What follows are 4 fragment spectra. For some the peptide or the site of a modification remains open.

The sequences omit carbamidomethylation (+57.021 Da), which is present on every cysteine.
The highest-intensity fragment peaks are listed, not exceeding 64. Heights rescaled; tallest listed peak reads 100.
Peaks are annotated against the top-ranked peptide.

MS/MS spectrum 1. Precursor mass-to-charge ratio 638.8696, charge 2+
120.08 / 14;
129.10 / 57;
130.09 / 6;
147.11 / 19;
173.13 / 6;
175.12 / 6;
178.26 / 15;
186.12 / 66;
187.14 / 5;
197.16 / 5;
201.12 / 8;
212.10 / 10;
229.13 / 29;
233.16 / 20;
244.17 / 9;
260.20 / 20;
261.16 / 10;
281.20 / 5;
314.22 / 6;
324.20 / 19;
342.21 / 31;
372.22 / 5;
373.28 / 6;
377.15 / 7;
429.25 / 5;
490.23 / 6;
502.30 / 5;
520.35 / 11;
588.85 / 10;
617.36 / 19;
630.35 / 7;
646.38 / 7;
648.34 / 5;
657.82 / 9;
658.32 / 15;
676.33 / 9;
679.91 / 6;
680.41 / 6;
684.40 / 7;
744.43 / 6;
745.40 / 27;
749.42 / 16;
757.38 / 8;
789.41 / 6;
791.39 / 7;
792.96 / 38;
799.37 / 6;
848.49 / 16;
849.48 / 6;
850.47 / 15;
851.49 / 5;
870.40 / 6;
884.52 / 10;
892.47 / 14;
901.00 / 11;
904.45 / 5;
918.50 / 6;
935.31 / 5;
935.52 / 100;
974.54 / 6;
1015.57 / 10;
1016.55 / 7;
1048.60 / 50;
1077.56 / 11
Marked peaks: y1 +K 147.11, y2 +I 260.20, y3 +I 373.28, y4 +F 520.35, y6 +ND 749.42, y7 +V 848.49, y8 +S 935.52, y9 +I 1048.60, y10^2+ +K 588.85, b2 +(carb)-GK 229.13, b3 +I 342.21, b4 +S 429.25, b7 +VND 757.38, b8 +F 904.45, y1-H2O 129.10, y1-NH3 130.09, y5-H2O 617.36, y8-NH3 918.50, b2-NH3 212.10, b3-H2O 324.20, a3 314.22, parent-NH3^2+ 630.35, internal-IS-CO 173.13, internal-IS 201.12, internal-FI-CO 233.16, internal-FI 261.16, internal-NDF 377.15, internal-NDFI 490.23, F immonium 120.08
Call: (carb)-GKISVNDFIIK
Confidence: 85%
Alternative assignments: none of these 15%
Modifications: carbamylation on the N-terminus; Monoisotopic mass: 1275.7187 Da; Bond coverage: 9 of 10

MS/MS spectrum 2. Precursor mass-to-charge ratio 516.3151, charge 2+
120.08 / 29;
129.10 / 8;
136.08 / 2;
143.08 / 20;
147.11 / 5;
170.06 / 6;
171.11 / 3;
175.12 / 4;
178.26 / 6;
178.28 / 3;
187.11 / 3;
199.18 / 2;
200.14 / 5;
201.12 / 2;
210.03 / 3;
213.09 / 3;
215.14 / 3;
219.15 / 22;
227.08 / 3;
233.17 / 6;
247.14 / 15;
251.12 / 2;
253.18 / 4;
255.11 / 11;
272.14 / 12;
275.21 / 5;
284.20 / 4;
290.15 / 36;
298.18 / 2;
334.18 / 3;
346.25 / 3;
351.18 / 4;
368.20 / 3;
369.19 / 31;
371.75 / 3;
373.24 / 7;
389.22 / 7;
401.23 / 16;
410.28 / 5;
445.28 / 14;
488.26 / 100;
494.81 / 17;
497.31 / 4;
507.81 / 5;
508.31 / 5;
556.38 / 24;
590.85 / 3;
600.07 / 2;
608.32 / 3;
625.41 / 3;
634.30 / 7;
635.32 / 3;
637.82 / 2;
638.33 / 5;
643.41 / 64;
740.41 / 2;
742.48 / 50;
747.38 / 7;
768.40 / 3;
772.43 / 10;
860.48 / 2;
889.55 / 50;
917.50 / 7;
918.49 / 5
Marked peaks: y1 +K 147.11, y2 +K 275.21, y3 +A 346.25, y5 +PL 556.38, y6 +S 643.41, y7 +V 742.48, y7^2+ 371.75, y8 +F 889.55, y8^2+ 445.28, b1 +(carb)-V 143.08, b2 +F 290.15, b3 +V 389.22, y1-H2O 129.10, y6-H2O 625.41, b2-H2O 272.14, parent-NH3^2+ 507.81, internal-VS 187.11, internal-AK 200.14, internal-FV-CO 219.15, internal-FV 247.14, internal-SPL 298.18, internal-FVS 334.18, internal-PLAK 410.28, F immonium 120.08, parent-NH3^2+ isotope 508.31
Call: (carb)-VFVSPLAKK
Confidence: 80%
Alternative assignments: none of these 20%

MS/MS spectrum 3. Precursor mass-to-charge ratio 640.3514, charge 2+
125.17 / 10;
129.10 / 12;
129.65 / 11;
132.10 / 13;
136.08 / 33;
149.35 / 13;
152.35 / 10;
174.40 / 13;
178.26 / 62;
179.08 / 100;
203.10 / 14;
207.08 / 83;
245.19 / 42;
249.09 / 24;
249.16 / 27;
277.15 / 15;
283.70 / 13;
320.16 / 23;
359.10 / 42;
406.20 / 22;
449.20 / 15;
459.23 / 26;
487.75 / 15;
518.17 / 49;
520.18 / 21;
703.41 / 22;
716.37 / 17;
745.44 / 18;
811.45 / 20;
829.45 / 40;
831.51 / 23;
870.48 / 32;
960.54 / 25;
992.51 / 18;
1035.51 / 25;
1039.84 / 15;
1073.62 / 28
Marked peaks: y1 +L 132.10, y2 +L 245.19, y6 703.41, y7 +K 831.51, y8 +E 960.54, y9 +L 1073.62, b1 +(carb)-Y 207.08, b2 +L 320.16, b3 +E 449.20, b8 1035.51, b7-H2O 870.48, a1 179.08, internal-TM(ox) 249.09, internal-PITM(ox) 459.23, Y immonium 136.08
Call: (carb)-YLEKPITM(ox)LL
Confidence: 90%
Modifications: carbamylation on the N-terminus and oxidation on M8; Monoisotopic mass: 1278.6894 Da; Bond coverage: 6 of 9

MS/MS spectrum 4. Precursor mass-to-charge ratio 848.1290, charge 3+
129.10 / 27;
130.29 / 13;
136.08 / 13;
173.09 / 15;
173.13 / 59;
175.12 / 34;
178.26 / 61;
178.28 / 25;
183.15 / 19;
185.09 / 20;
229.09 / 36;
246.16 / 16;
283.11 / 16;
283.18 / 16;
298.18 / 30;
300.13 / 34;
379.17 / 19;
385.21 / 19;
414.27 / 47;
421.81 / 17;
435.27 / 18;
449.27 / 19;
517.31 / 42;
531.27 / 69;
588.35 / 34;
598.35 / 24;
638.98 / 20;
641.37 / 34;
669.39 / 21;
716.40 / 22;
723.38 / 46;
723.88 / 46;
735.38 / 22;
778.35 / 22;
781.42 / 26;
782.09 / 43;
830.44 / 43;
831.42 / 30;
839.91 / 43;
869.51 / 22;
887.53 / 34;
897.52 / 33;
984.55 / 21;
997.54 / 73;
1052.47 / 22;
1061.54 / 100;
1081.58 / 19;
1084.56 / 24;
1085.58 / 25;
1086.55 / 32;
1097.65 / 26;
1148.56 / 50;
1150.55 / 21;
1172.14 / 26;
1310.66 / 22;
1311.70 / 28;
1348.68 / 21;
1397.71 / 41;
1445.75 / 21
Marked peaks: y1 +R 175.12, y2 +A 246.16, y5 +GTI 517.31, y6 +A 588.35, y7 +Q 716.40, y10 +PTM(ox) 1061.54, y10^2+ 531.27, y11 +S 1148.56, y13 +SL 1348.68, y14 +P 1445.75, y14^2+ 723.38, y22^3+ 781.42, b3 +SLP 298.18, b8 887.53, b9 +P 984.55, b10 +L 1097.65, b12^2+ +PS 641.37, y19-NH3^2+ 997.54, b8-H2O 869.51, a2 173.13, internal-PS 185.09, internal-PSLS 385.21, y14^2+ isotope 723.88
Call: SLPPHQKVPLPSLSPTM(ox)QAGTIAR
Confidence: 98%
Modifications: oxidation on M17; Monoisotopic mass: 2541.3737 Da; Bond coverage: 14 of 23; Cleavage: one end was not made by the enzyme

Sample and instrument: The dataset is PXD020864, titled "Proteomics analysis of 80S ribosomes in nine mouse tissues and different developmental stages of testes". Organism of origin: Mus musculus. Digestion protease: trypsin. Fragmentation: HCD; instrument: Orbitrap Fusion Lumos.